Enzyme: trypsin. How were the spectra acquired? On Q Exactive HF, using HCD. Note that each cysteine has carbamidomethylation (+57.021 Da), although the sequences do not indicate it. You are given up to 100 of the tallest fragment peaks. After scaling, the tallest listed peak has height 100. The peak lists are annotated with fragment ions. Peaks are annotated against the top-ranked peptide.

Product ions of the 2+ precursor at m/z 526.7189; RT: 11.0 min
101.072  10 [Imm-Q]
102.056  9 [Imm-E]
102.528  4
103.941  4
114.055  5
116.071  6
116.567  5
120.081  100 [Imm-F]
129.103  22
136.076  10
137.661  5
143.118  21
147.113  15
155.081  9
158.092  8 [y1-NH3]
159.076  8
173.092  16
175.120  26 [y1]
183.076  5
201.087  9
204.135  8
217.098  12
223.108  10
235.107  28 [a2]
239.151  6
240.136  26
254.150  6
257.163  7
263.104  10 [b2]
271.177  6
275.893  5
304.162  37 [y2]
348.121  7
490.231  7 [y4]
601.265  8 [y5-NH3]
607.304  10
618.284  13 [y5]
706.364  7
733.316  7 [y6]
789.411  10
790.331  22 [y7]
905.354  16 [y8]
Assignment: FDGDQADER
Confidence: 99%
Monoisotopic mass: 1051.4207 Da
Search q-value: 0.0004
Precursor neutral mass: 1051.423 Da
Termini: one end was not made by the enzyme
Residues the ladder does not order: A6-D7